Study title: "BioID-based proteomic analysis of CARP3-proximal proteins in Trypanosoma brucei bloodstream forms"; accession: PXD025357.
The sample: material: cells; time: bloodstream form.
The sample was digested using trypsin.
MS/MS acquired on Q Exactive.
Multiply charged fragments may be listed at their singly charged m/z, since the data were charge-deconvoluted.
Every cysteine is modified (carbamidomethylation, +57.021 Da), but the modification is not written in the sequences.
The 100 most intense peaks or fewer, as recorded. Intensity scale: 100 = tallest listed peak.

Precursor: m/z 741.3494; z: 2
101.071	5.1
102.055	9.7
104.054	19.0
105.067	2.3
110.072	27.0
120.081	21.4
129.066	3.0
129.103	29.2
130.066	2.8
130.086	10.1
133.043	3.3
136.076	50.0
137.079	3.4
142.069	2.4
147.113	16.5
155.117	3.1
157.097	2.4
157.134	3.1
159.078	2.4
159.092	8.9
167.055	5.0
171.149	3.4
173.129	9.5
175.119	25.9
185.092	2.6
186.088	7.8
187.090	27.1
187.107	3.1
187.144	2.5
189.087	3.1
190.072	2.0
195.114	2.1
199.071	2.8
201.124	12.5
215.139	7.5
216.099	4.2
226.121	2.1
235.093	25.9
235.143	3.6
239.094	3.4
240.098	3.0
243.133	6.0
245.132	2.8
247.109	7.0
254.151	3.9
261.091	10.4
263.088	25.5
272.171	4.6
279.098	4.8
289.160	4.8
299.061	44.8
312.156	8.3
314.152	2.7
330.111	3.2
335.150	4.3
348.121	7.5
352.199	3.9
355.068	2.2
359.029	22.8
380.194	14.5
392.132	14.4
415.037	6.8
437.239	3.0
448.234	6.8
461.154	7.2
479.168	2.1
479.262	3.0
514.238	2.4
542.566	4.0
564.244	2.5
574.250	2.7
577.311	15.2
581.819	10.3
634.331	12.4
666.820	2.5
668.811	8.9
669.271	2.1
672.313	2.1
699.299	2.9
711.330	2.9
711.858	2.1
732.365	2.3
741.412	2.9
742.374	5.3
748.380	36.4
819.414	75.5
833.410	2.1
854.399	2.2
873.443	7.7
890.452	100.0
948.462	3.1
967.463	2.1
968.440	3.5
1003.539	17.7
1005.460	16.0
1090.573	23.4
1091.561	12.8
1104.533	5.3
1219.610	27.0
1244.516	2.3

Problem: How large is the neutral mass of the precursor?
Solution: Subtract 1.00728 from the m/z and multiply the result by 2: 1480.684 Da.

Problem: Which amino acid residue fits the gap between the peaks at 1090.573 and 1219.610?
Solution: Delta = 129.037; match: glutamate (E) (residue mass 129.043).

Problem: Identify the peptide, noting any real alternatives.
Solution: MMESLAANSVICR
Probability: 0.99
Other possibilities: none in contention

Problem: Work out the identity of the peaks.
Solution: 102.055 immonium E, 104.054 immonium M, 133.043 immonium C(cam), 173.129 internal SL-CO, 175.119 y1, 186.088 internal AN, 187.107 internal SV, 201.124 internal SL, 235.093 a2, 261.091 internal ME, 263.088 b2, 330.111 internal MES-H2O, 335.150 y2, 348.121 internal MES, 392.132 b3, 448.234 y3, 461.154 b4-H2O, 479.168 b4, 634.331 y5, 666.820 y12-H2O^2, 748.380 y6, 819.414 y7, 890.452 y8, 1003.539 y9, 1090.573 y10, 1219.610 y11

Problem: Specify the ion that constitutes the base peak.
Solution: The m/z 890.452 peak is y8, meaning the last 8 residues (AANSVICR), charge 1+.

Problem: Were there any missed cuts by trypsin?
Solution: It has none.